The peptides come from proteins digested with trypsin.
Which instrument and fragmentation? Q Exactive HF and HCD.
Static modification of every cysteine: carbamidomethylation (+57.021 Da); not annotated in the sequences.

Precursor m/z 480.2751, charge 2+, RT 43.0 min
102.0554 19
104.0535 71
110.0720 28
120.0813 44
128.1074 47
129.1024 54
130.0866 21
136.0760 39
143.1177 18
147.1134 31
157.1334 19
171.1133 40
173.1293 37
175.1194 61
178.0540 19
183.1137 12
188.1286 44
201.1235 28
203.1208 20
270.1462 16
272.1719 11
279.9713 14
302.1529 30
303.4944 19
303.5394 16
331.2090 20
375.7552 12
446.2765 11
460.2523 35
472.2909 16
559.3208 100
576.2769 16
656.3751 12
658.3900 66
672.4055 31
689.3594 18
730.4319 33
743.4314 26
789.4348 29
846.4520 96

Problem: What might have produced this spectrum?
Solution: IGMVVEGVR - 99%

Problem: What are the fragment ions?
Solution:
  175.1194 y1
  331.2090 y3
  460.2523 y4
  559.3208 y5
  658.3900 y6
  789.4348 y7
  846.4520 y8
  171.1133 b2
  302.1529 b3
  143.1177 a2
  102.0554 imm(E)
  104.0535 imm(M)

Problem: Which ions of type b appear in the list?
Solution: b2 and b3.

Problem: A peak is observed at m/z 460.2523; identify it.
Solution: m/z 460.2523, ion y4, the last 4 residues (EGVR), charge 1+.